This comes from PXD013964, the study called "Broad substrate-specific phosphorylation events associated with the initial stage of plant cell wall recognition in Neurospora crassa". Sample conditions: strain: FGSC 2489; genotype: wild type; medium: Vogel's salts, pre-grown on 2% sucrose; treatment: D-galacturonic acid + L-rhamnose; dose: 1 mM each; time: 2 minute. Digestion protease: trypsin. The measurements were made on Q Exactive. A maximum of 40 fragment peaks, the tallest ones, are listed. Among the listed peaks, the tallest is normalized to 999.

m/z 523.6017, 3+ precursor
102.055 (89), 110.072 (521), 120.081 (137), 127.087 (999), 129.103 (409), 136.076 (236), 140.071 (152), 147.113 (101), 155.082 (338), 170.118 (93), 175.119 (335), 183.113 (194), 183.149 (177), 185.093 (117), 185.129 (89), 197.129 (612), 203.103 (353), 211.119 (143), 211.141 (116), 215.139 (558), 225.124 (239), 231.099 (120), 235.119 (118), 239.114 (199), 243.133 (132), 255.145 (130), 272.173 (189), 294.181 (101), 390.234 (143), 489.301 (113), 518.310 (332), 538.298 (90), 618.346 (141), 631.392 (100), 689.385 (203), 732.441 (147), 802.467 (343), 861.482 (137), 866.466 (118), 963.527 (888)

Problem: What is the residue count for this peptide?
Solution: Number of residues: 13.

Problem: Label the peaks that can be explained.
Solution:
175.119: y1 +R
272.173: y2 +P
518.310: y4 +FV
631.392: y5 +I
732.441: y6 +T
861.482: y7 +E
231.099: b2 +TE
255.145: y2-NH3
203.103: a2
102.055: immonium E
120.081: immonium F
136.076: immonium Y

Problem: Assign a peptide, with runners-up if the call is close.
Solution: TEYGEKETIFVPR [firm, 99%]

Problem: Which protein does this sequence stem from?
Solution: Protein PBDC1 homolog (NCU09442, Q7S1X3), residues 115 to 127.

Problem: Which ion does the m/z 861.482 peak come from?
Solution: m/z 861.482 corresponds to y7, i.e. the last 7 residues (ETIFVPR), charge 1+.

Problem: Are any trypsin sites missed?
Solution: The sequence shows 1: after K6.

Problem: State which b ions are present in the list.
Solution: b2.